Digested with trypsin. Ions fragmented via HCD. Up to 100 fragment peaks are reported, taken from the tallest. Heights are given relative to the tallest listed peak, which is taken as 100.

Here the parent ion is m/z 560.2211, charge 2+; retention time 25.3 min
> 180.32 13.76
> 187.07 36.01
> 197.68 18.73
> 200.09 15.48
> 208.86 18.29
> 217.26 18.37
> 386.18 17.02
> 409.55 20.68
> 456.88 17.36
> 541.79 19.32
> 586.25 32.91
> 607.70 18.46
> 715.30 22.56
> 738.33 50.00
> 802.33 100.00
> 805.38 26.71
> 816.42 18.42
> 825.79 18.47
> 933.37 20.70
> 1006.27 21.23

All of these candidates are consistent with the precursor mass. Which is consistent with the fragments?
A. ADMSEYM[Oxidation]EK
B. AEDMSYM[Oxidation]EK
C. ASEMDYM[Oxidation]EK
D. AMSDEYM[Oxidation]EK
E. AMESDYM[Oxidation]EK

ADMSEYM[Oxidation]EK, candidate A.

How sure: confident
Fragment matches: 586.25 is y4 | 715.30 is y5 | 802.33 is y6 | 933.37 is y7 | 187.07 is b2 | 738.33 is y6-CH4SO